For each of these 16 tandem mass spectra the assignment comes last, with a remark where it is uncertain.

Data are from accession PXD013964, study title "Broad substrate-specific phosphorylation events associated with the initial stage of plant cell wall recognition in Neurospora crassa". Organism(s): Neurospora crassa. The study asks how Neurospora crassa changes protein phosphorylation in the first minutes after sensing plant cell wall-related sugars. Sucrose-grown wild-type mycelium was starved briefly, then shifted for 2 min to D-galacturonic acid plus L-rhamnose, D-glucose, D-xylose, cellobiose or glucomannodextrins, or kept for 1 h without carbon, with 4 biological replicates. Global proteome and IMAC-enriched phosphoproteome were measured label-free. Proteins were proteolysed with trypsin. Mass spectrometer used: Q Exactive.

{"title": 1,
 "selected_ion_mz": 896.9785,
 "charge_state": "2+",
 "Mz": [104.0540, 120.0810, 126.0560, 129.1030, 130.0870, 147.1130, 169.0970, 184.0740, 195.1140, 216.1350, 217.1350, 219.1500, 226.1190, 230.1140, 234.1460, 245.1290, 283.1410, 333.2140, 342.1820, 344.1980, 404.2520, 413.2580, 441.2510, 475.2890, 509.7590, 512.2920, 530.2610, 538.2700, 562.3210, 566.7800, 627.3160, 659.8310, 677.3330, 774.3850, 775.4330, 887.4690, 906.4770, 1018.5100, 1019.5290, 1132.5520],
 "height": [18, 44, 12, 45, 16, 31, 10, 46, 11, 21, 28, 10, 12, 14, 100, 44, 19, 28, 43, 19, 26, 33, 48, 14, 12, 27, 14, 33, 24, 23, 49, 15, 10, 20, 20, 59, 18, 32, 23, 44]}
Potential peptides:
- PPFVADFLMGGVSAAVSK: 90%
Precursor mass error: +10.9 ppm
Cleavage: one end was not made by the enzyme
Fragment assignments:
234.1460: y2
887.4690: b8
627.3160: b6
441.2510: b4
129.1030: y1-H2O
120.0810: Imm-F
1132.5520: b11
245.1290: int PF
342.1820: b3
413.2580: a4
1018.5100: b9
147.1130: y1
217.1350: int PF-CO
333.2140: y3
512.2920: b5
404.2520: y4
562.3210: y6
216.1350: y2-H2O
774.3850: b7
775.4330: y9
344.1980: int PFV
104.0540: Imm-M
906.4770: y10
130.0870: y1-NH3
230.1140: int SAA
530.2610: int PFVAD
475.2890: y5
195.1140: b2
677.3330: int PFVADF

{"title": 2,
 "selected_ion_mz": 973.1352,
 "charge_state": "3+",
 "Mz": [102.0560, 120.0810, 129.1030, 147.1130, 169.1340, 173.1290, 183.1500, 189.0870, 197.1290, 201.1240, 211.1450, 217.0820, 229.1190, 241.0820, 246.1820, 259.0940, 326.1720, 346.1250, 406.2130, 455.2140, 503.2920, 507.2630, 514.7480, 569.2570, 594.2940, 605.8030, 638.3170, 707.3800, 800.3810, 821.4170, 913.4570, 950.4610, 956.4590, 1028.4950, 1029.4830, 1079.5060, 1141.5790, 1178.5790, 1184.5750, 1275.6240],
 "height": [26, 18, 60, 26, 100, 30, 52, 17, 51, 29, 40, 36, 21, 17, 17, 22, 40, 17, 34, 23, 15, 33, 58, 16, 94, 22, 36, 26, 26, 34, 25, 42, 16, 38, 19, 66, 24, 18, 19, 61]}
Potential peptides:
- GVPLFSSHMIDLSEEPVEENISTC[Carbamidomethyl]VK: 99%
Precursor mass error: -1.6 ppm
Cleavage: one end was not made by the enzyme
Fragment assignments:
169.1340: int VP-CO
594.2940: y5
1079.5060: y9
1275.6240: y11
129.1030: a2
183.1500: int PL-CO
197.1290: int VP
950.4610: y8
211.1450: int PL
326.1720: int EPV
638.3170: y11++
217.0820: int SE
406.2130: y3
821.4170: y7
507.2630: y4
173.1290: int LS-CO
201.1240: int LS
102.0560: Imm-E
147.1130: y1
707.3800: y6
455.2140: int EEPV
259.0940: int EE
229.1190: int ID
1184.5750: b11
120.0810: Imm-F
1178.5790: y10
346.1250: int SEE
189.0870: int ST
246.1820: y2
241.0820: int EE-H2O
956.4590: b9
569.2570: int PVEEN

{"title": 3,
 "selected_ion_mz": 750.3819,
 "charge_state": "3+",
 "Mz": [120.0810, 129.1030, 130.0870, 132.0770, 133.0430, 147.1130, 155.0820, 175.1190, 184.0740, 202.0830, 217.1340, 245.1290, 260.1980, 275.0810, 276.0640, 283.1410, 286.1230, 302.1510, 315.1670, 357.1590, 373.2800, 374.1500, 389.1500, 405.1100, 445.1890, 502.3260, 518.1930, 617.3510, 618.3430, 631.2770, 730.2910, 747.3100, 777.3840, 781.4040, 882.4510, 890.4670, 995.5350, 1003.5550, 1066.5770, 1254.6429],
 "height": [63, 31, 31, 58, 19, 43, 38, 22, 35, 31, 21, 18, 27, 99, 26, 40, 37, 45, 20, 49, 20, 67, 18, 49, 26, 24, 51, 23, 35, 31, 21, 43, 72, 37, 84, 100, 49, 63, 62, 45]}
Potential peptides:
- NC[Carbamidomethyl]VASSAGIASNLLLC[Carbamidomethyl]DELLK with an M+1 precursor: 95%
Fragment assignments:
890.4670: y7
275.0810: b2
777.3840: y6
374.1500: b3
1003.5550: y8
518.1930: int LC[Carbamidomethyl]DE
405.1100: int C[Carbamidomethyl]DE
747.3100: b8
147.1130: y1
130.0870: y1-NH3
129.1030: y1-H2O
260.1980: y2
445.1890: b4
502.3260: y4
617.3510: y5
730.2910: b8-NH3
315.1670: int SNL
373.2800: y3
133.0430: Imm-C(cam)
389.1500: int LC[Carbamidomethyl]D

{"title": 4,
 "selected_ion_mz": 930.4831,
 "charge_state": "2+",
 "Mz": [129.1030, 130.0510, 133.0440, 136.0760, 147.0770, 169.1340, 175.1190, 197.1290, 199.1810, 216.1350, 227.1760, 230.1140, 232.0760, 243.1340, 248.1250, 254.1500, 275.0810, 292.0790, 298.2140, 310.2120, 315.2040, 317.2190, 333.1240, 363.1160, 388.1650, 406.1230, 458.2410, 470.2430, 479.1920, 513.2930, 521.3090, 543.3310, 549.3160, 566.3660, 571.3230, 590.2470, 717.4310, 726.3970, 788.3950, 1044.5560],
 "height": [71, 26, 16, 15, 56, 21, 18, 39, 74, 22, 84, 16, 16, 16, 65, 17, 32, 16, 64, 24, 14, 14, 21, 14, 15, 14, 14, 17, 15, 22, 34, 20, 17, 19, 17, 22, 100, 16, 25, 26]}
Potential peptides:
- IIAMC[Carbamidomethyl]NIAGKPVIC[Carbamidomethyl]ATQ: 90%
Precursor mass error: +2.6 ppm
Cleavage: one end was not made by the enzyme
Fragment assignments:
227.1760: b2
199.1810: a2
248.1250: y2
298.2140: b3
147.0770: y1
130.0510: y1-NH3
1044.5560: y10
788.3950: y7
310.2120: int PVI
333.1240: int C[Carbamidomethyl]AT
470.2430: int PVIC[Carbamidomethyl]
230.1140: y2-H2O
133.0440: Imm-C(cam)
479.1920: y4
388.1650: int C[Carbamidomethyl]NI
363.1160: int AMC[Carbamidomethyl]
406.1230: int MC[Carbamidomethyl]N

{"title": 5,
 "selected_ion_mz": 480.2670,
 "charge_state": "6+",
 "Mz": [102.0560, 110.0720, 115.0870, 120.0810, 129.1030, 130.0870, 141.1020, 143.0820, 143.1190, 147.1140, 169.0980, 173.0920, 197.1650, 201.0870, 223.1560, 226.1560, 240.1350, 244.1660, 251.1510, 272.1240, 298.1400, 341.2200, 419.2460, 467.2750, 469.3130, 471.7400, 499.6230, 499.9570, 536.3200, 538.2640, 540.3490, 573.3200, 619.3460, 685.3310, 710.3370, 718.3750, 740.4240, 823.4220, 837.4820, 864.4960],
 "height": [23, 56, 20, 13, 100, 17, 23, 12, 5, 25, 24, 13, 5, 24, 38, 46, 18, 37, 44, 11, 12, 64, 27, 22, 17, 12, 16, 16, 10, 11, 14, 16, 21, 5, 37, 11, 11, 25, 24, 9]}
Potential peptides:
- KAEAPKPAAPKPAAAPAAAAEEPAEAPKPK with an M+1 precursor: 90%
Fragment assignments:
129.1030: y1-H2O
226.1560: y2-H2O
244.1660: y2
419.2460: y8++
147.1140: y1
837.4820: y8
102.0560: Imm-E
467.2750: b15+++
240.1350: b5-H2O++
469.3130: y4
130.0870: y1-NH3
499.9570: b16+++ isotope
499.6230: b16+++
540.3490: y5
298.1400: int EAP
740.4240: y7
272.1240: int AEA
536.3200: b11-H2O++
864.4960: b9

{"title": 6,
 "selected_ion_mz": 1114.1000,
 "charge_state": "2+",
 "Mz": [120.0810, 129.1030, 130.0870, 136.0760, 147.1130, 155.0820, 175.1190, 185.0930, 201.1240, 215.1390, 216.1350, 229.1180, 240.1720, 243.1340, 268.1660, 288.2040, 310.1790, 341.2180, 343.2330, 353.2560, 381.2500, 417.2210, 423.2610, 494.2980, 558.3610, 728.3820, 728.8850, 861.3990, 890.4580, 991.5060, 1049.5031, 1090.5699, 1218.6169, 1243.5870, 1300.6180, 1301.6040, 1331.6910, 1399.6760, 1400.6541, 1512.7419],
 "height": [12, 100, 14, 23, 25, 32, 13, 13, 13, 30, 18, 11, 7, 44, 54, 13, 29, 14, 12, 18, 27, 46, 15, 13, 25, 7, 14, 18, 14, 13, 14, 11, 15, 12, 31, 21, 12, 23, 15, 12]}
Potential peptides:
- KLTSKPSN[Deamidated]EDLLEIYALYK with an M+1 precursor: 60%
- KLTSKPSNEDLLEIYALYK with an M+2 precursor: 30%
Fragment assignments (top candidate):
129.1030: y1-H2O
310.1790: y2
147.1130: y1
558.3610: b5
136.0760: Imm-Y
423.2610: y3
728.8850: b13++
890.4580: y15-NH3++
130.0870: y1-NH3
494.2980: y4
343.2330: b3

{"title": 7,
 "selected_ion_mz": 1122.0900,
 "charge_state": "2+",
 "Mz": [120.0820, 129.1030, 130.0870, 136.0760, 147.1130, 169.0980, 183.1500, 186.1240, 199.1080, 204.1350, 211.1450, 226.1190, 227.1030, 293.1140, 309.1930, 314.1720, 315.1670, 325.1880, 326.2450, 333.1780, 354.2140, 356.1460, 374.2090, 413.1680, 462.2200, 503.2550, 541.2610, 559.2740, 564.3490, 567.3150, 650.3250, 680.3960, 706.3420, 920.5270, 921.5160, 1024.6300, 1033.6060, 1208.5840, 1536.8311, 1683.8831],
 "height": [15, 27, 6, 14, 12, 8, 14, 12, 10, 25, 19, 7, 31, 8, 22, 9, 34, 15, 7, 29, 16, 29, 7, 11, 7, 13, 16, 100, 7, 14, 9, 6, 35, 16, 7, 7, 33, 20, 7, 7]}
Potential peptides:
- KGPAPLNLEIPLYEFPEEGK with an M+2 precursor: 60%
- KGPAPLN[Deamidated]LEIPLYEFPEEGK with an M+1 precursor: 40%
Fragment assignments (top candidate):
559.2740: y5
706.3420: y6
315.1670: y3-H2O
1033.6060: b10
227.1030: int PE
356.1460: int PEE
333.1780: y3
129.1030: y1-H2O
204.1350: y2
1208.5840: y10
211.1450: int PL
920.5270: b9
354.2140: b4
541.2610: y5-H2O
120.0820: Imm-F
325.1880: int PLN
567.3150: int PLNLE
183.1500: int PL-CO
136.0760: Imm-Y
147.1130: y1
186.1240: b2
413.1680: int PEEG
199.1080: int PE-CO
293.1140: int YE
169.0980: b2-NH3
374.2090: int PLY
226.1190: int GPA
564.3490: b6
462.2200: y4
680.3960: int PLNLEI
130.0870: y1-NH3

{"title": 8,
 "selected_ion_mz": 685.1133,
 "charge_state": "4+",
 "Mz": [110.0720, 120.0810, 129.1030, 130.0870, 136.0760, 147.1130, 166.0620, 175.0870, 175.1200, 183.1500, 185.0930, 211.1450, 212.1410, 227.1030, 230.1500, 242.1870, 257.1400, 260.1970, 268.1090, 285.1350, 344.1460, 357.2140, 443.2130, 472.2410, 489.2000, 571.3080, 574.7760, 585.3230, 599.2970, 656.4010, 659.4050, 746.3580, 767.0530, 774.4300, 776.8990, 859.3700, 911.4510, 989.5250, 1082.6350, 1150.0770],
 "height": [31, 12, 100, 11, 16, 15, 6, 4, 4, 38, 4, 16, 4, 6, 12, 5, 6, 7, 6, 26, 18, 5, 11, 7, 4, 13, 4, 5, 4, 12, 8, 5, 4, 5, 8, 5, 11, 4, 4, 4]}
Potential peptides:
- TKPIYGLQFHPEVTHSQN[Deamidated]GTQLLK: 85%
Precursor mass error: +0.2 ppm
Fragment assignments:
129.1030: y1-H2O
110.0720: Imm-H
136.0760: Imm-Y
147.1130: y1
230.1500: b2
120.0810: Imm-F
130.0870: y1-NH3
776.8990: y14++
659.4050: y6
260.1970: y2
774.4300: y7
242.1870: y2-H2O
746.3580: b20+++
212.1410: b2-H2O
989.5250: y9

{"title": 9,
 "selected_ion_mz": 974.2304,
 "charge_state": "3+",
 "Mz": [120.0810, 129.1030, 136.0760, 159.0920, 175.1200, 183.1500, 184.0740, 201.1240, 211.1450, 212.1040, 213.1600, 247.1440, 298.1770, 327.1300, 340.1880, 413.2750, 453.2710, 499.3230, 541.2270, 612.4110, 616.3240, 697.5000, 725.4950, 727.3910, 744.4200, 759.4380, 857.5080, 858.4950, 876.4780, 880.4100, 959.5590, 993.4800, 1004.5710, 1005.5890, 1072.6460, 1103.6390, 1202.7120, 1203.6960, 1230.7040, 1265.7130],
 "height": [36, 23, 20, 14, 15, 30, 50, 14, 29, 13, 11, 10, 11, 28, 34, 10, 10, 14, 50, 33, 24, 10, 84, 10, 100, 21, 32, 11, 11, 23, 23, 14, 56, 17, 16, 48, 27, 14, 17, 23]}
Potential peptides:
- KASLVLIPNDVDPIELVVFLPALC[Carbamidomethyl]RK with an M+1 precursor: 90%
Fragment assignments:
744.4200: y6
725.4950: b7
1004.5710: y8
541.2270: int PNDVD
1103.6390: y9
120.0810: Imm-F
340.1880: int PIE
612.4110: b6
857.5080: y7
183.1500: int IP-CO
211.1450: int IP
327.1300: int PND
1202.7120: y10
1265.7130: b12
129.1030: y1-H2O
499.3230: b5
201.1240: int SL
212.1040: int PN
213.1600: int LV
697.5000: a7
453.2710: int PIEL
247.1440: int VF
727.3910: y6-NH3
413.2750: int SLVL

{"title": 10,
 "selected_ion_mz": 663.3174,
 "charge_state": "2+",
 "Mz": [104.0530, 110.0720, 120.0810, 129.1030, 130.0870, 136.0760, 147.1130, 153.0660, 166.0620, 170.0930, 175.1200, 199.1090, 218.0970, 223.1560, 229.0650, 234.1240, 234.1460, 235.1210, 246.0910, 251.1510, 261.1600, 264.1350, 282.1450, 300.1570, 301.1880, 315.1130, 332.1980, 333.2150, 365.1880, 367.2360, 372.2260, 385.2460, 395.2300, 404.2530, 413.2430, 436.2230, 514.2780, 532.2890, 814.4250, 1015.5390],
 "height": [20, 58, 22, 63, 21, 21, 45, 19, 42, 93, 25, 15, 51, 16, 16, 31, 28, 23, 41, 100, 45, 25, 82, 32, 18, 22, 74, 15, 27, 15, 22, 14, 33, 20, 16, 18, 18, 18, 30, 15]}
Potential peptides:
- NMSASADVLAM[Oxidation]AK with an M+1 precursor: 75%
Fragment assignments:
129.1030: y1-H2O
218.0970: a2
147.1130: y1
246.0910: b2
365.1880: y3
315.1130: b3-H2O
372.2260: y4-CH4SO
130.0870: y1-NH3
104.0530: Imm-M
532.2890: y5-NH3
436.2230: y4
301.1880: y3-CH4SO
229.0650: b2-NH3
1015.5390: y11-CH4SO

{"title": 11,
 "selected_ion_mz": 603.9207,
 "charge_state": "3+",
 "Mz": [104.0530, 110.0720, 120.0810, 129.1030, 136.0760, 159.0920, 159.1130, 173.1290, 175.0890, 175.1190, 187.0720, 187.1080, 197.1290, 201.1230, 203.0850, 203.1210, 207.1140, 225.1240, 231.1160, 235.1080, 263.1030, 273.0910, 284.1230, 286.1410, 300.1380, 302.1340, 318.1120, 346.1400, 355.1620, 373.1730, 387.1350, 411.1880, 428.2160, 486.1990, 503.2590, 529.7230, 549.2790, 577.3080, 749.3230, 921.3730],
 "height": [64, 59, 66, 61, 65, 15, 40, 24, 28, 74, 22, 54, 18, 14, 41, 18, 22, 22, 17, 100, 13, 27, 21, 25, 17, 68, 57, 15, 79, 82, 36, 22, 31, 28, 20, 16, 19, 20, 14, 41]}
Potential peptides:
- DFTVSAMHGDMDQAQ[Deamidated]R: 45%
- DFTVSAMHGDMDQ[Deamidated]AQR: 40%
Fragment assignments (top candidate):
235.1080: a2
175.1190: y1
120.0810: Imm-F
104.0530: Imm-M
110.0720: Imm-H
921.3730: y8
503.2590: y4
529.7230: y9++
346.1400: b3-H2O
749.3230: y6
263.1030: b2

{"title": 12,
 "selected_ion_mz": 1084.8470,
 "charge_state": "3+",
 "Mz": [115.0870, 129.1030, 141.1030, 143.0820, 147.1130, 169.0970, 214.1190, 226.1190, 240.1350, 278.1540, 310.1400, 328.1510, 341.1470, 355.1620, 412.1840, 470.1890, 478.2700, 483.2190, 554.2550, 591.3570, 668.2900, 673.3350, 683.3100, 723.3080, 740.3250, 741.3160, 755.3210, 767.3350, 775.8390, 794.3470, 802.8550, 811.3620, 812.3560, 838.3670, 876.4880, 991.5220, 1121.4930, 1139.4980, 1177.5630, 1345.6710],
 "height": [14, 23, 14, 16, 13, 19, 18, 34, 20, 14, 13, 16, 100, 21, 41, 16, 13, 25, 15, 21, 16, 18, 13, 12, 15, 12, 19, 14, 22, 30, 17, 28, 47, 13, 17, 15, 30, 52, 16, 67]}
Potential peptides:
- ETAQSHSAPTEPQDAAAAAAPAADDGLDLSLMK with an M+2 precursor: 85%
Fragment assignments:
341.1470: int PQD
1345.6710: y13
1139.4980: b11
812.3560: b8
412.1840: b4-H2O
226.1190: int PQ
794.3470: b8-H2O
1121.4930: b11-H2O
811.3620: b16++
483.2190: int PQDAA
129.1030: y1-H2O
775.8390: b15++
355.1620: int EPQ
591.3570: y5
240.1350: int AAP
169.0970: int AP
214.1190: int AAA
673.3350: y13++
876.4880: y8
802.8550: b16-NH3++
328.1510: int PTE
1177.5630: y11
668.2900: int PTEPQD
470.1890: int EPQD
143.0820: int AA
991.5220: y9
740.3250: b14++
554.2550: int PQDAAA
141.1030: int AP-CO
767.3350: b15-NH3++
115.0870: int AA-CO
278.1540: y2
478.2700: y4
838.3670: b17-NH3++
310.1400: int PTE-H2O
147.1130: y1
741.3160: b7
723.3080: b7-H2O

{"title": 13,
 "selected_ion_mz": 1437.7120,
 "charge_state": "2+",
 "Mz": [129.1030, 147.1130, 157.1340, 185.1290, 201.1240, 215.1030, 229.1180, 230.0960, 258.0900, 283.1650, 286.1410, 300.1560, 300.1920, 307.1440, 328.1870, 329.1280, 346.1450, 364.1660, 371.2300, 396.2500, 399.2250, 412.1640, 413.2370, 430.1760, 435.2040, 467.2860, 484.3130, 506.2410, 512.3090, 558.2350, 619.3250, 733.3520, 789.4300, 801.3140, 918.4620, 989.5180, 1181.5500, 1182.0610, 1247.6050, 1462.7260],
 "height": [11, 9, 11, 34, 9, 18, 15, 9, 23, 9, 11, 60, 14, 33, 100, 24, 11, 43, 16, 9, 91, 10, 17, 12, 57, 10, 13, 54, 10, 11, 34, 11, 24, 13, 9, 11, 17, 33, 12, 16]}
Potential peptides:
- VDIALPC[Carbamidomethyl]ATQNEVSKEEAEGLLAAGC[Carbamidomethyl]K with an M+1 precursor: 95%
Fragment assignments:
328.1870: b3
399.2250: b4
300.1560: int DIA
435.2040: y4
506.2410: y5
364.1660: y3
619.3250: y6
185.1290: int IA
307.1440: y2
1182.0610: y22++ isotope
789.4300: y8
329.1280: int PC[Carbamidomethyl]A
258.0900: int PC[Carbamidomethyl]
215.1030: b2
1181.5500: y22++
1462.7260: y14
371.2300: a4
229.1180: int DI
300.1920: a3
484.3130: a5
430.1760: int PC[Carbamidomethyl]AT
1247.6050: y12
157.1340: int IA-CO
558.2350: int PC[Carbamidomethyl]ATQ
129.1030: y1-H2O
989.5180: y10
512.3090: b5
201.1240: int DI-CO
230.0960: int PC[Carbamidomethyl]-CO
147.1130: y1

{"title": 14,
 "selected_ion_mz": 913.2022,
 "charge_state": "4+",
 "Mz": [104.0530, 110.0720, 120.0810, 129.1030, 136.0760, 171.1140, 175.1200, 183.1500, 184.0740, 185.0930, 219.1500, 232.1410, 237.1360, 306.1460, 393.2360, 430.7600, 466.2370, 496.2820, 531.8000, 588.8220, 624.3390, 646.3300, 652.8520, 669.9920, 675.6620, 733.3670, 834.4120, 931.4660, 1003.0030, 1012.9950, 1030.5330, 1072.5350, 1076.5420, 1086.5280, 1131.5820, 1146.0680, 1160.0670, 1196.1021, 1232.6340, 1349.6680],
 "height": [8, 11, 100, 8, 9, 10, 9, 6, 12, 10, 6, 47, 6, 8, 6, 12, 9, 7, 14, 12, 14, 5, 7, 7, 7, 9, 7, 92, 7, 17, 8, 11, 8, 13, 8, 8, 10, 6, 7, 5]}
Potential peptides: unknown

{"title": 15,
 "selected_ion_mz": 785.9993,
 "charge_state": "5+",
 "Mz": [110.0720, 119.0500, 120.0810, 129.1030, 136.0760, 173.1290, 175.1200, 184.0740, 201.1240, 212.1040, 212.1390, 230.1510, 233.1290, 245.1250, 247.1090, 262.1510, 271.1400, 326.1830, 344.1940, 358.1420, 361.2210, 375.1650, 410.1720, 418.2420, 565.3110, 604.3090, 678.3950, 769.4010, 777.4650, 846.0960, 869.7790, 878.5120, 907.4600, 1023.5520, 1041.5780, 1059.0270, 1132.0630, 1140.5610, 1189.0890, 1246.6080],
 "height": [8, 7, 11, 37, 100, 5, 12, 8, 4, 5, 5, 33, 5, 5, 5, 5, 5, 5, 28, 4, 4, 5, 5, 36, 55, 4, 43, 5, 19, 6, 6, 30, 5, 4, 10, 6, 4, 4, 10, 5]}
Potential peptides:
- TKNPYPNVDAHSGVLLQHYGLTEANYYTVLFGVSR with an M+2 precursor: 50%
- TKNPYPN[Deamidated]VDAHSGVLLQHYGLTEANYYTVLFGVSR with an M+1 precursor: 15%
- TKNPYPNVDAHSGVLLQHYGLTEAN[Deamidated]YYTVLFGVSR with an M+1 precursor: 15%
- TKNPYPNVDAHSGVLLQ[Deamidated]HYGLTEANYYTVLFGVSR with an M+1 precursor: 5%
Fragment assignments (top candidate):
136.0760: Imm-Y
565.3110: y5
678.3950: y6
418.2420: y4
230.1510: b2
878.5120: y8
344.1940: b3
777.4650: y7
175.1200: y1
120.0810: Imm-F
1041.5780: y9
110.0720: Imm-H
1059.0270: b19-H2O++
245.1250: y2-NH3
907.4600: b25+++
212.1390: b2-H2O
326.1830: b3-H2O
262.1510: y2
212.1040: int NP
173.1290: int TV-CO
375.1650: int NPY
361.2210: y3
604.3090: b5
201.1240: int TV

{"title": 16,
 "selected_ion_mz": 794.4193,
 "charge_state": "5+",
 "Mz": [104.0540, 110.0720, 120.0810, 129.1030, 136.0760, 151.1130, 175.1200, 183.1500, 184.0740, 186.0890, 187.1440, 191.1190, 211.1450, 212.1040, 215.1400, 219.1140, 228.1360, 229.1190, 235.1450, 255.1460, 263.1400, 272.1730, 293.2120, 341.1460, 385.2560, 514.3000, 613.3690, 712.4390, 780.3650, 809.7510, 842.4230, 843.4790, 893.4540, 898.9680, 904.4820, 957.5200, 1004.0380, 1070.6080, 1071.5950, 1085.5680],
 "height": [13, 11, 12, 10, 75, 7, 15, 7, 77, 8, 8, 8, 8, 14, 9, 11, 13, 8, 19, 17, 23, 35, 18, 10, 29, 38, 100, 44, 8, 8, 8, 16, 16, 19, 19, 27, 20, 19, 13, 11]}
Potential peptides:
- VYIEKDGVPVSPFHDIPLYANAEQTILNMVVEIPR with an M+1 precursor: 75%
- VYIEKDGVPVSPFHDIPLYAN[Deamidated]AEQTILNMVVEIPR: 10%
Fragment assignments (top candidate):
613.3690: y5
136.0760: Imm-Y
712.4390: y6
514.3000: y4
272.1730: y2
385.2560: y3
957.5200: y8
263.1400: b2
1004.0380: b18++
904.4820: b8
1070.6080: y9
898.9680: b16++
235.1450: a2
255.1460: y2-NH3
843.4790: y7
175.1200: y1
104.0540: Imm-M
228.1360: int LN
120.0810: Imm-F
110.0720: Imm-H
1085.5680: b19++
215.1400: int TI
186.0890: int AN
211.1450: int IP
842.4230: b15++
187.1440: int TI-CO
229.1190: int DI
183.1500: int IP-CO